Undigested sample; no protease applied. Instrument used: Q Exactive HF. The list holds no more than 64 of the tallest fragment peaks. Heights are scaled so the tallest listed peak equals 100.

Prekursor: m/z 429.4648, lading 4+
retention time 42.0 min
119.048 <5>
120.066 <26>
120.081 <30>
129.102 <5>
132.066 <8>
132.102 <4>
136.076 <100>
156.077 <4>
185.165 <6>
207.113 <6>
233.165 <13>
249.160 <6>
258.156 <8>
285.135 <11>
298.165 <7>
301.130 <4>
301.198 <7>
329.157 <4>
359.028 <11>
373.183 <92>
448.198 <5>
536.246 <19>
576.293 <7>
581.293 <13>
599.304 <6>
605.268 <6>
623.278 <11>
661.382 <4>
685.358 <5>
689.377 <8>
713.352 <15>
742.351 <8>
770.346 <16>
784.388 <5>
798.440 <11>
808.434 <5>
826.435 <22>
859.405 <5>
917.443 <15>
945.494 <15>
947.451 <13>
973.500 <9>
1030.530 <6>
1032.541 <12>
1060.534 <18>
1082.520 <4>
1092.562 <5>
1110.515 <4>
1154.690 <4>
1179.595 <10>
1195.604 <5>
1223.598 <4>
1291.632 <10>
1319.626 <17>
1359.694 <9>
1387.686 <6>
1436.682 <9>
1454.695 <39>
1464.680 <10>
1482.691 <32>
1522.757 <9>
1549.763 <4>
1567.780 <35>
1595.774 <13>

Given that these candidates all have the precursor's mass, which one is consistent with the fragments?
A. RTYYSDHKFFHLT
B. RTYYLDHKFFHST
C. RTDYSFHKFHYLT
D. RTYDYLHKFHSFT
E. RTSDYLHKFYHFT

RTDYSFHKFHYLT, listed as C. Matching the b and y ions to the spectrum gives 4 for A, 3 for B, 13 for C, 5 for D and 5 for E.

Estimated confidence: 0.99
What each peak is: y1 at 120.066 | imm. F at 120.081 | imm. Y at 136.076 | b2 at 258.156 | internal FH at 285.135 | internal HY at 301.130 | b3 at 373.183 | internal FHY at 448.198 | b4 at 536.246 | internal KFHY at 576.293 | y9-H2O++ at 581.293 | b5-H2O at 605.268 | b5 at 623.278 | a6 at 742.351 | b6 at 770.346 | y6 at 808.434 | y7 at 945.494 | y8 at 1092.562 | y9 at 1179.595 | a10 at 1291.632 | b10 at 1319.626 | a11 at 1454.695 | b11-H2O at 1464.680 | b11 at 1482.691 | a12 at 1567.780 | b12 at 1595.774